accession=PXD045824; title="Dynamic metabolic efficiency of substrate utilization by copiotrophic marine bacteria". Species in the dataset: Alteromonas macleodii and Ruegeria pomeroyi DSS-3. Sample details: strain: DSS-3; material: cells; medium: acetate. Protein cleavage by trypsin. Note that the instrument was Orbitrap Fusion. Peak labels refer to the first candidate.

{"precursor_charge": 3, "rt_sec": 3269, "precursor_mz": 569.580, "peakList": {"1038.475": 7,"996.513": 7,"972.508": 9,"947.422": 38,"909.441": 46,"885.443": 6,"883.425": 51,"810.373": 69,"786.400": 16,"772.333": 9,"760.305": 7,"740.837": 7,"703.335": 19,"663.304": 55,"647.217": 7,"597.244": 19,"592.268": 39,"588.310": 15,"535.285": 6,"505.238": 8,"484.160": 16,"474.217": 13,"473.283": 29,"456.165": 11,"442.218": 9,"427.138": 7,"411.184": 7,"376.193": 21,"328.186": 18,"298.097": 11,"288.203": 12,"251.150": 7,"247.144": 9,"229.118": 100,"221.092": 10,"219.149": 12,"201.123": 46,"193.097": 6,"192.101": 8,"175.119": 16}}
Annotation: y1 (175.12), a2 (193.10), b2 (221.09), int EC[+57.0215]H (427.14), y8-CH4SO²⁺ (442.22), y4 (473.28), y8²⁺ (474.22), int GEC[+57.0215]H (484.16), y5 (588.31), b5 (647.22), y6 (703.34), b6 (760.31), y13²⁺ (772.33), y8-CH4SO (883.43), y8 (947.42), y9-CH4SO (996.51)
ID: YGEC[+57.0215]HLPM[+15.9949]DDAQVR
Probability correct: 99%
Competing matches: none
Modified residues: carbamidomethylation on C4 and oxidation on M8
Chemical formula: C70H107N21O25S2
Matched intensity: 32%
Species: Ruegeria pomeroyi
Precursor neutral mass: 1705.718 Da
Residues the ladder does not order: E3-H5, P7-M8, A11-V13